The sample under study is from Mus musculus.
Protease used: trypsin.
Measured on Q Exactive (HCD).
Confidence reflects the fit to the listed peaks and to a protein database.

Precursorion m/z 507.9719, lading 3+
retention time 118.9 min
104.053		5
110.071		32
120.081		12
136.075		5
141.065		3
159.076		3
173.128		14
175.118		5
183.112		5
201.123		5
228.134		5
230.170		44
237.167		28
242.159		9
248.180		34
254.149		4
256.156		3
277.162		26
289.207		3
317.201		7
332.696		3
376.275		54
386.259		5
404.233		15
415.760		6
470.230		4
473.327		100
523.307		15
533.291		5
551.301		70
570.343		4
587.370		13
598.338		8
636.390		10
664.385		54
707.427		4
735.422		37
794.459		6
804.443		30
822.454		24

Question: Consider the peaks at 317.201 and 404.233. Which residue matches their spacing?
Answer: A gap of 87.032 fits serine (S), residue mass 87.032.

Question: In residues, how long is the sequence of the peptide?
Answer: 10 amino acid residues.

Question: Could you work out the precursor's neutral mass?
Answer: 1520.894 Da, which is the difference m/z − 1.00728 multiplied by 3.

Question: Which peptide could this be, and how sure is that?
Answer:
* (tmt)-SSFLASLNPK(tmt) (0.99)

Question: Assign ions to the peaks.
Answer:
ion	m/z
F immonium	120.081
internal AS-H2O	141.065
internal AS	159.076
internal SL-CO	173.128
internal SL-H2O	183.112
internal SL	201.123
internal LN	228.134
intact tag	230.170
y2++	237.167
a1	289.207
b1	317.201
y1	376.275
b2	404.233
y2	473.327
a3	523.307
b3-H2O	533.291
b3	551.301
y3-NH3	570.343
y3	587.370
a4	636.390
b4	664.385
a5	707.427
b5	735.422
a6	794.459
b6-H2O	804.443
b6	822.454

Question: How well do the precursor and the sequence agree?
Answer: Calculation gives m/z 507.9729, hence an error of -1.9 ppm.

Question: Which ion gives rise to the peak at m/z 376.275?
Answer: m/z 376.275 = y1; the last residue (K), charge 1+.

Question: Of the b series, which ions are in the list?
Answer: b1, b2, b3, b4, b5 and b6.

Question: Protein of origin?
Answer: E3 ubiquitin-protein ligase TRIP12 (Trip12, G5E870), residues 1072 to 1081.